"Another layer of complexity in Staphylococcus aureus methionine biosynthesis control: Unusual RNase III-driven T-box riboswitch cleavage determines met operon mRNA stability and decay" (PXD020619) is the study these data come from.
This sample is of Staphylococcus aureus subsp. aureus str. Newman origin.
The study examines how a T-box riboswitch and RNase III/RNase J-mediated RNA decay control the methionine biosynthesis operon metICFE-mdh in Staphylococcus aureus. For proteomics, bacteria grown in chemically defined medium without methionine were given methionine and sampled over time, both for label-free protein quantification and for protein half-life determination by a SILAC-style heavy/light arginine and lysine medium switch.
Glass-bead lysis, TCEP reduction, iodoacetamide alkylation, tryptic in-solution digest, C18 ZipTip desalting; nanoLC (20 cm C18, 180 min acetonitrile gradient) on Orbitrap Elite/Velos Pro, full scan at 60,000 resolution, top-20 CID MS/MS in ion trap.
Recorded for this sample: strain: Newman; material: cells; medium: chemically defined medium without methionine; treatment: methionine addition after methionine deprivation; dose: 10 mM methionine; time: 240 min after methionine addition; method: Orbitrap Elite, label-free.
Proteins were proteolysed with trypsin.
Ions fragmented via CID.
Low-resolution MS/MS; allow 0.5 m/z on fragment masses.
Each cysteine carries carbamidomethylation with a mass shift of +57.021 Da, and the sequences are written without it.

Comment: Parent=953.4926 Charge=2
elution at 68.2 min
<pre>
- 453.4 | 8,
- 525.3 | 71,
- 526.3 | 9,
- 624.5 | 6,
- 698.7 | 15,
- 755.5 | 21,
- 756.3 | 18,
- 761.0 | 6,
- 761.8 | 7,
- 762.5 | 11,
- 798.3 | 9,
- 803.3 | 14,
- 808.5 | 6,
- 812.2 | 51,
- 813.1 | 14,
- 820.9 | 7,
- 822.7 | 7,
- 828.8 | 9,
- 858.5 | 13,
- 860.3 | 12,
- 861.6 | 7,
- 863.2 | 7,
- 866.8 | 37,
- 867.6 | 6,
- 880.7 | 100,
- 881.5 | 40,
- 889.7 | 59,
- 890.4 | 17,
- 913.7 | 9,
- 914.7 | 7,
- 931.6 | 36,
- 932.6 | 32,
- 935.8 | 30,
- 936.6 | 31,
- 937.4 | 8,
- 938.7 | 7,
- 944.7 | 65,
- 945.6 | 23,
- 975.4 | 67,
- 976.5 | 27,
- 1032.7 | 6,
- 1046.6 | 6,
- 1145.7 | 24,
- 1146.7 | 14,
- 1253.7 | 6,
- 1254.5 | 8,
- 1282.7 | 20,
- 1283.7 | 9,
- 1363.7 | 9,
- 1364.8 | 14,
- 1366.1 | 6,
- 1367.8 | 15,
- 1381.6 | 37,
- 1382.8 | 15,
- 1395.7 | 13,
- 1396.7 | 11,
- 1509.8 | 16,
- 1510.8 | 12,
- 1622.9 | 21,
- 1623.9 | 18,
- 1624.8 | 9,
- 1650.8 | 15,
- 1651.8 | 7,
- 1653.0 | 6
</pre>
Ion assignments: 624.5 [y5], 931.6 [y8], 1381.6 [y12], 1650.8 [y15], 525.3 [b5], 975.4 [b9], 1145.7 [b11], 1282.7 [b12], 1395.7 [b13], 1509.8 [b14], 755.5 [b14(2+)], 1622.9 [b15], 812.2 [b15(2+)], 880.7 [b16(2+)], 1363.7 [y12-H2O], 1364.8 [y12-NH3], 1254.5 [a12], 1367.8 [a13], 860.3 [b8 or y7], 944.7 [p-H2O(2+)], 526.3 [b5 M+1], 976.5 [b9 M+1], 1146.7 [b11 M+1], 1283.7 [b12 M+1], 1382.8 [y12 M+1], 1396.7 [b13 M+1], 1510.8 [b14 M+1], 1623.9 [b15 M+1], 1651.8 [y15 M+1]
Assignment: VRPGDMGFDAVHLNLHK
Conf.: confident
Could also be: n/a
Mods: none | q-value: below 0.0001 | Protein: Probable glycine dehydrogenase (decarboxylating) subunit 2 (gcvPB, A6QH79) | Precursor neutral mass: 1904.971 Da